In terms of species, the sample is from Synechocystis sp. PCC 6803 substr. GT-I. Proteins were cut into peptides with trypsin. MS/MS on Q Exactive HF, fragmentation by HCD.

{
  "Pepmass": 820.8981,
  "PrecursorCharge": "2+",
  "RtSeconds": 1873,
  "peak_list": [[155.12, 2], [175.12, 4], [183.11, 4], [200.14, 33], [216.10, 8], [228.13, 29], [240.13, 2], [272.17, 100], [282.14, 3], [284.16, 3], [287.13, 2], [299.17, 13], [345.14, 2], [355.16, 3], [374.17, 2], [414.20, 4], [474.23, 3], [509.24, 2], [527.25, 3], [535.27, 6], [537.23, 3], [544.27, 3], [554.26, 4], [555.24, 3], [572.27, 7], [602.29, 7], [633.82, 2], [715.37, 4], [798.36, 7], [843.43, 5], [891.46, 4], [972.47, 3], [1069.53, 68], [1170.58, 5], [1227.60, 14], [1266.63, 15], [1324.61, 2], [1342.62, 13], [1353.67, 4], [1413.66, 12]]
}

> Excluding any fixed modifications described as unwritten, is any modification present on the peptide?
No, none.

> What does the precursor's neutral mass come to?
Applying (m/z − 1.00728) × 2 yields 1639.782 Da.

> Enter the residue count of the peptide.
Residue count: 15.

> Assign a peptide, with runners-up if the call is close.
NLADGTPEQIQSDPR (confidence 99%)

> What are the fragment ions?
y2 at 272.17 | y9 at 1069.53 | a2 at 200.14 | b2 at 228.13 | y11 at 1227.60 | y12 at 1342.62 | b3 at 299.17 | y13 at 1413.66 | internal-QS at 216.10 | y5 at 602.29 | b6 at 572.27 | b8 at 798.36 | y9^2 at 535.27 | y10 at 1170.58 | y7 at 843.43 | b6-H2O at 554.26 | b4 at 414.20 | y6 at 715.37 | y1 at 175.12 | b6-NH3 at 555.24 | y8 at 972.47 | internal-PEQ at 355.16 | y4 at 474.23 | b3-NH3 at 282.14 | a6 at 544.27 | internal-ADGT at 345.14 | y12-H2O at 1324.61

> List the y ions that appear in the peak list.
y1, y2, y4, y5, y6, y7, y8, y9, y10, y11, y12 and y13.

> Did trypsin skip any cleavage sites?
No missed sites.